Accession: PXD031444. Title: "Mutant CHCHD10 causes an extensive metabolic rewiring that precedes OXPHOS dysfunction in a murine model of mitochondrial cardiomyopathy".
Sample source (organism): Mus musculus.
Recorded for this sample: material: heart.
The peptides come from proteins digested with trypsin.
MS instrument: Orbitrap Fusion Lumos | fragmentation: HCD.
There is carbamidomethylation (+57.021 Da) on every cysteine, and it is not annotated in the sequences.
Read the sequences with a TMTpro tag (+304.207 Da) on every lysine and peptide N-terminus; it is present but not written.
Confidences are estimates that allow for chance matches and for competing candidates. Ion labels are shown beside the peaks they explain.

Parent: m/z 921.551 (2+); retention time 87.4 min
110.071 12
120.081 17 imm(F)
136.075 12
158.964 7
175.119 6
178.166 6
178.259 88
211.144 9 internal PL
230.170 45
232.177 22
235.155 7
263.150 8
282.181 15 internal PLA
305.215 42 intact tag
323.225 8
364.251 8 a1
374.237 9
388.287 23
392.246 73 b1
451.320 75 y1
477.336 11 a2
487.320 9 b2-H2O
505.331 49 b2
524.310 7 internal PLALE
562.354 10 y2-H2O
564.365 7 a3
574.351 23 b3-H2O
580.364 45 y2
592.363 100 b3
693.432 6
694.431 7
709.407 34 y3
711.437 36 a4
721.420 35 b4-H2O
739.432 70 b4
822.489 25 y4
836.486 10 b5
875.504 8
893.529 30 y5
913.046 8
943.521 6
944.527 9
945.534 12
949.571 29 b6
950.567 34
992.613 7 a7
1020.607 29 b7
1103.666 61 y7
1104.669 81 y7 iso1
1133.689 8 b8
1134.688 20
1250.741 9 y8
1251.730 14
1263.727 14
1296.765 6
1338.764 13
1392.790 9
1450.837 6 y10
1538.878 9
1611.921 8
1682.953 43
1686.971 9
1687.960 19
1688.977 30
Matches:
  SLSFPLALEEK	0.99
Mods: only the fixed ones | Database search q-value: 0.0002 | Organism: Mus musculus | Observed mass: 1841.087 Da | Residues whose order the peaks leave open: none